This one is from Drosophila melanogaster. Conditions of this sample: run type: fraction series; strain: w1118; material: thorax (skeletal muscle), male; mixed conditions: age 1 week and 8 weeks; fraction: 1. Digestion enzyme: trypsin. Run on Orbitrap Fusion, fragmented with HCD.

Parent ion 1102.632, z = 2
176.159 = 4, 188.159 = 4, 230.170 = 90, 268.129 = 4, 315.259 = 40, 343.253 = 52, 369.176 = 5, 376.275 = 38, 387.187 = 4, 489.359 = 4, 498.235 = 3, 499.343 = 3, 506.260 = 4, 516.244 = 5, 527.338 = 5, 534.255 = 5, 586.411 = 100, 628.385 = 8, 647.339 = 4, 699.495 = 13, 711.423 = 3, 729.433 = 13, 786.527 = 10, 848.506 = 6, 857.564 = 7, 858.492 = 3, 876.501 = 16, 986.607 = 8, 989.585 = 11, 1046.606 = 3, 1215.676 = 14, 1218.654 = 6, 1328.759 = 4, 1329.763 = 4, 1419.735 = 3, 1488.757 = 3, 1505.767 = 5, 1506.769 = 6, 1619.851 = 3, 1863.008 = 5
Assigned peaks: y1 +K[TMT6plex] (376.275) | y2 +L (489.359) | y3 +P (586.411) | y4 +L (699.495) | y5 +S (786.527) | y6 +A (857.564) | y7 +E (986.607) | y10 +GGD (1215.676) | y11 +I (1328.759) | b1 +[TMT6plex]-L (343.253) | b3 +PS (527.338) | b4 +T (628.385) | b5 +T (729.433) | b6 +F (876.501) | b7 +I (989.585) | b8 +G (1046.606) | b10 +GD (1218.654) | b13 +EAS (1505.767) | b5-H2O (711.423) | b6-H2O (858.492) | a1 (315.259) | a3 (499.343) | a6 (848.506) | internal-PSTT (387.187) | internal-PSTTF (534.255) | internal-PSTTFI (647.339) | whole tag (230.170) | y11 isotope (1329.763) | b13 isotope (1506.769)
Sequence: [TMT6plex]-LPSTTFIGGDEASLPLK[TMT6plex]
Confidence: 0.99
Other contenders: none close
Mods: a TMT 6/10/11-plex tag on the N-terminus and a TMT 6/10/11-plex tag on K17
Molecular formula: C95[13C]8H168N20[15N]2O30
Calculated monoisotopic mass: 2203.2506 Da
Bonds covered: 14 of 16
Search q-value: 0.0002
From protein: 2-oxoglutarate dehydrogenase, mitochondrial (Ogdh1, A8JNU6)
Location: 183-199
Neutral mass: 2203.249 Da
Residues the ladder does not order: P2-S3, G9-D10